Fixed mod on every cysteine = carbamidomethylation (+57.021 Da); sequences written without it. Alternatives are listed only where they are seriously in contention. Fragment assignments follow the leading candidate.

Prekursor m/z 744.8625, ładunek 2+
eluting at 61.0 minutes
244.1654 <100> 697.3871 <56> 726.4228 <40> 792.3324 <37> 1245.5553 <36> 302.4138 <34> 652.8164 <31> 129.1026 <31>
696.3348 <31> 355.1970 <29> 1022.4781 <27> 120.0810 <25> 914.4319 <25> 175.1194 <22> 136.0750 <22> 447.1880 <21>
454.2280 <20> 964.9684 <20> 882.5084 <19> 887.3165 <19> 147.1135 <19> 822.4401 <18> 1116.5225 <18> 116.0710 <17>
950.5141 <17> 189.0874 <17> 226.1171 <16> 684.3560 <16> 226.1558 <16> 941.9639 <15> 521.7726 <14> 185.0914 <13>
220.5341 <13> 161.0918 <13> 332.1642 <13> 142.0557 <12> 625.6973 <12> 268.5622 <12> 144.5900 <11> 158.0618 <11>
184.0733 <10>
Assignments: 120.0810 = immonium F | 129.1026 = y1-H2O+ | 147.1135 = y1+ | 185.0914 = b2+ | 226.1171 = internal PQ | 226.1558 = y2-H2O+ | 244.1654 = y2+ | 332.1642 = b3+ | 355.1970 = y3-H2O+ | 447.1880 = b4+ | 454.2280 = internal PQVE | 521.7726 = y9++ | 652.8164 = y11++ | 696.3348 = y12++ | 697.3871 = y6+ | 792.3324 = b7+ | 882.5084 = y8+ | 1116.5225 = b10+ | 1245.5553 = b11+
ID: PSFDCGKPQVEPK (99%)
Precursor error: +1.7 ppm
Explained intensity: 57%
Organism: Homo sapiens
Neutral mass: 1487.710 Da
Peptide ends: one end was not made by the enzyme

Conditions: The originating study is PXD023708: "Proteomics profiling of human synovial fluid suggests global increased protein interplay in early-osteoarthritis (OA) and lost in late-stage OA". The sample originates from Homo sapiens. Conditions of this sample: material: synovial fluid; clinical group: knee osteoarthritis. Digestion was done with trypsin. Instrument: Q Exactive HF-X; fragmentation: HCD.